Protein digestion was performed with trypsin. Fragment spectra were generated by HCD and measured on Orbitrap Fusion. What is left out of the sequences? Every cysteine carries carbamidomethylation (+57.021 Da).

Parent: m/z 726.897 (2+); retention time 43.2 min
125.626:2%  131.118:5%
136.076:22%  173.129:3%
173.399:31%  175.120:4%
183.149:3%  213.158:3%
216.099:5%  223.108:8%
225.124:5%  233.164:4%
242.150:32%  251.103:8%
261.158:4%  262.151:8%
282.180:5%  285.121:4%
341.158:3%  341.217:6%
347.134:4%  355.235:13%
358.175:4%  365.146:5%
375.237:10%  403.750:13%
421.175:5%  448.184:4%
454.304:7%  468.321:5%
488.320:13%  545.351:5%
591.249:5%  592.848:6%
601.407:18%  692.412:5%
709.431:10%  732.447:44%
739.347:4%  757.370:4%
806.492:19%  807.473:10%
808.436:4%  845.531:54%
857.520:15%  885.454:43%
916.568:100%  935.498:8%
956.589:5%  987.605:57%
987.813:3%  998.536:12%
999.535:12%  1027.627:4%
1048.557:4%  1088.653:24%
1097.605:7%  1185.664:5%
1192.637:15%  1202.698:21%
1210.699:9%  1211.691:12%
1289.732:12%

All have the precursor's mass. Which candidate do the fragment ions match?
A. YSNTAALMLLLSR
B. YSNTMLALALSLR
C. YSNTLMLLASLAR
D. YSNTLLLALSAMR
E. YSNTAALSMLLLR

Best fit: A
b and y ion matches: 14 for A, 9 for B, 7 for C, 7 for D and 10 for E.

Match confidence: 0.99
Ions assigned:
m/z 136.076: imm Y
m/z 175.120: y1
m/z 216.099: int(NT)
m/z 223.108: a2
m/z 251.103: b2
m/z 262.151: y2
m/z 347.134: b3-H2O
m/z 358.175: int(NTAA)
m/z 365.146: b3
m/z 375.237: y3
m/z 448.184: b4-H2O
m/z 488.320: y4
m/z 591.249: b6-NH3
m/z 592.848: y11-H2O++
m/z 601.407: y5
m/z 732.447: y6
m/z 845.531: y7
m/z 916.568: y8
m/z 987.605: y9
m/z 1088.653: y10
m/z 1185.664: y11-NH3
m/z 1202.698: y11
m/z 1289.732: y12